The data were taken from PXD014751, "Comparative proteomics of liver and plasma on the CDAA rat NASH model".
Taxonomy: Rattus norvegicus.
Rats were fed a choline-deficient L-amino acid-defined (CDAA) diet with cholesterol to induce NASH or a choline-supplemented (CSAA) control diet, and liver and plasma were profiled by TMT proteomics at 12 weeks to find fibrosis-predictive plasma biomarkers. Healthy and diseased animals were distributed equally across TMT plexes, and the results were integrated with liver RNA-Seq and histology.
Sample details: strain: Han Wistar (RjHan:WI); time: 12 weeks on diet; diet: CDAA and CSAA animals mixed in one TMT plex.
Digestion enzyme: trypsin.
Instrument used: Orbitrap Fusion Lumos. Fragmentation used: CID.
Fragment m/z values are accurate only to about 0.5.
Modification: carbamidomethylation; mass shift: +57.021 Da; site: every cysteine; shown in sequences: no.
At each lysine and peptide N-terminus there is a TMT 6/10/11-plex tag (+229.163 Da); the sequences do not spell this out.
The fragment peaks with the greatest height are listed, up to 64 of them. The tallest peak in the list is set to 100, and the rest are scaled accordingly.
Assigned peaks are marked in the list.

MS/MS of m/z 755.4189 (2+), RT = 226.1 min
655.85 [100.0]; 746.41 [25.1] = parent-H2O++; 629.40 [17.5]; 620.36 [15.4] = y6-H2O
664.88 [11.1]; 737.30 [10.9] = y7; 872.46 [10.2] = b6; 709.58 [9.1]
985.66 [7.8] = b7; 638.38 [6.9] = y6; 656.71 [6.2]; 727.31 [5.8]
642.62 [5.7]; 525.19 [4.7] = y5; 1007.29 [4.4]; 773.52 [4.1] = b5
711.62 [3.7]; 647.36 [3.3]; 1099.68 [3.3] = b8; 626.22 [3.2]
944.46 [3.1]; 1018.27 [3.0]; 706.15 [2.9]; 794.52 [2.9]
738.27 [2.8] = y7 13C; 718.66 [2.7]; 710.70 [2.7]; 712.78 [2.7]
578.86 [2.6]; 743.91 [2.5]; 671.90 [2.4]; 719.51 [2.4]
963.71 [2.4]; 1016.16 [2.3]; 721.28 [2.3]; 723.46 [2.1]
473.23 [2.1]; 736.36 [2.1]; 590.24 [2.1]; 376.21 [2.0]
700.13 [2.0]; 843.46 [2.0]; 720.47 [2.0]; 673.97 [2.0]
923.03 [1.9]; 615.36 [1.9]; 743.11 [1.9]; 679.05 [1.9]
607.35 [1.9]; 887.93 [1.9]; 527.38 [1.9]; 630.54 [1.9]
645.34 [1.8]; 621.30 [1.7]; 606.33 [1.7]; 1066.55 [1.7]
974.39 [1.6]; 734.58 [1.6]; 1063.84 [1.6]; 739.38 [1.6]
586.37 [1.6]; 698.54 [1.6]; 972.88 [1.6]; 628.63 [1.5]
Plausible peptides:
1) TITDIVLNGTAY: probable
Mods: only the fixed ones | Molecular formula: C65[13C]4H113N14[15N]O22 | Calculated monoisotopic mass: 1508.8289 Da | Mass error: -3.8 ppm | Matched intensity: 26% | From protein: 2,4-dienoyl-CoA reductase [(3E)-enoyl-CoA-producing], mitochondrial (Decr1, Q64591) | Residues: 163-174 | Species: Rattus norvegicus | Measured neutral mass: 1508.823 Da